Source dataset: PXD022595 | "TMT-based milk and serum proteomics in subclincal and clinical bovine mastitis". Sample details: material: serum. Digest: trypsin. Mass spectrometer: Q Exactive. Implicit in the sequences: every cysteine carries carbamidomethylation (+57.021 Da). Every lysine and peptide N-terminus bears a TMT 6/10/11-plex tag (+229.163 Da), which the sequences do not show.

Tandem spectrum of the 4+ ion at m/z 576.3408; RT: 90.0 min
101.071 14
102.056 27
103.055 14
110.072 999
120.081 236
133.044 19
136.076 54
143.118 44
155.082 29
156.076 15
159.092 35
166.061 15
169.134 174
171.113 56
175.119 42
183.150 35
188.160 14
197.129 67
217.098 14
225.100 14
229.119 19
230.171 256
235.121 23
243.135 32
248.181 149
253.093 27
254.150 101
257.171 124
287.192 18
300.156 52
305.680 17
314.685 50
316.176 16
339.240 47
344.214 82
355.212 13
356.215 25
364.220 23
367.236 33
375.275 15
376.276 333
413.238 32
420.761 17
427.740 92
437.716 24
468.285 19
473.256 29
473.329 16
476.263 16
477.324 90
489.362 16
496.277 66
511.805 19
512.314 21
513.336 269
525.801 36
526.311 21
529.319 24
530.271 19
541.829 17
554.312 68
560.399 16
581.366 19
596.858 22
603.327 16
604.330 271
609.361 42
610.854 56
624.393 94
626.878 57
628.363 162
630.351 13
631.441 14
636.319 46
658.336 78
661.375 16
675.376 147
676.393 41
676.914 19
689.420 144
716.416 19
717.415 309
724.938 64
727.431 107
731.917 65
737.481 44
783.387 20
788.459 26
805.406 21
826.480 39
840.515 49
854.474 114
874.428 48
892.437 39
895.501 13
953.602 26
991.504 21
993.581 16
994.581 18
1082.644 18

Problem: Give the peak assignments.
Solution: 376.276 y1+ +K, 513.336 y2+ +H, 257.171 y2++, 628.363 y3+ +D, 314.685 y3++, 727.431 y4+ +V, 364.220 y4++, 840.515 y5+ +L, 420.761 y5++, 953.602 y6+ +L, 1082.644 y7+ +E, 541.829 y7++, 626.878 y9++ +GL, 724.938 y11++ +PV, 529.319 y12+++ +H, 287.192 b1+ +G, 344.214 b2+ +G, 604.330 b4+ +PY, 717.415 b5+ +L, 854.474 b6+ +H, 427.740 b6++, 476.263 b7++ +P, 525.801 b8++ +V, 554.312 b9++ +G, 610.854 b10++ +L, 675.376 b11++ +E, 731.917 b12++ +L, 788.459 b13++ +L, 895.501 b15++ +VD, 305.680 y3-H2O++, 355.212 y4-H2O++, 689.420 a5+, 826.480 a6+, 143.118 internal GL-CO, 155.082 internal GP, 169.134 internal PV-CO, 171.113 internal GL, 197.129 internal PV, 225.100 internal DH-CO, 235.121 internal HP, 243.135 internal LE, 253.093 internal DH, 254.150 internal PVG, 300.156 internal GLE, 367.236 internal PVGL, 413.238 internal GLEL, 496.277 internal PVGLE, 609.361 internal PVGLEL, 102.056 imm. E, 110.072 imm. H, 136.076 imm. Y, 230.171 tag ion

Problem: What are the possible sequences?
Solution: GGPYLHPVGLELLVDHK
How sure: very high, 99%